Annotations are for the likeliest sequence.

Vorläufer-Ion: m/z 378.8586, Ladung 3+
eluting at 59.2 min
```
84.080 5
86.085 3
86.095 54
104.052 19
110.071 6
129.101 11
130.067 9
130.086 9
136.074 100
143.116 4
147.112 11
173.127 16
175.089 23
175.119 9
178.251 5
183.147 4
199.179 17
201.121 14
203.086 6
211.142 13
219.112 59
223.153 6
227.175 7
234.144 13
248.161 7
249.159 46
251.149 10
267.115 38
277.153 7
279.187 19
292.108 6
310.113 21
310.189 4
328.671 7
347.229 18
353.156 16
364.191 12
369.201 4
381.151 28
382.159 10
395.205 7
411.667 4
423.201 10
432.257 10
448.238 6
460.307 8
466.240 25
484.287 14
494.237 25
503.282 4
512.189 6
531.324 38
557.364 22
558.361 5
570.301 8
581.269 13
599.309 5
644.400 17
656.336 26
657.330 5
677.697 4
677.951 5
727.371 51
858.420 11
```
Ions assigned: 147.112 = y1+ +K | 234.144 = y2+ +S | 347.229 = y3+ +I | 484.287 = y4+ +H | 599.309 = y5+ +D | 656.336 = y6+ +G | 328.671 = y6++ | 727.371 = y7+ +A | 364.191 = y7++ | 858.420 = y8+ +M | 277.153 = b2+ +LY | 129.101 = y1-H2O+ | 130.086 = y1-NH3+ | 249.159 = a2+ | 173.127 = internal IS-CO | 175.089 = internal MA-CO | 201.121 = internal IS | 203.086 = internal MA | 223.153 = internal HI-CO | 251.149 = internal HI | 310.113 = internal GDH | 381.151 = internal AGDH | 84.080 = immonium K-NH3 | 86.095 = immonium L/I | 104.052 = immonium M | 110.071 = immonium H | 136.074 = immonium Y
First choice: LYMAGDHISK [very strong]
Molecular formula: C50H79N13O15S
Precursor error: +0.0 ppm
Explained intensity: 54%
Cleavages seen: 8 of 9
Precursor neutral mass: 1133.554 Da
Stretches of unproven order: L1-Y2

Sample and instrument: The sample: organism: Saccharomyces cerevisiae. Enzyme: trypsin. Fragmentation technique: HCD.